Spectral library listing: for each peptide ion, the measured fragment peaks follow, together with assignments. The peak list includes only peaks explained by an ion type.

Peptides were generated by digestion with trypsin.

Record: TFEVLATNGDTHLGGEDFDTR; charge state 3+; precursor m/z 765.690
175.119[24] <y1>
201.123[16] <int. EV-CO>
221.128[87] <a2>
229.118[11] <int. EV>
239.114[4] <int. TH>
249.123[44] <b2>
276.166[100] <y2>
277.118[11] <int. FE>
360.154[4] <b3-H2O>
378.166[34] <b3>
477.236[4] <b4>
538.262[14] <y4>
624.292[4] <y11++>
653.280[7] <y5>
767.334[4] <y14++>
839.352[8] <y7>
896.374[76] <y8>
1009.460[47] <y9>
1146.512[5] <y10>
1247.559[4] <y11>
1419.609[4] <y13>
1705.743[12] <y16>
Conf.: 0.99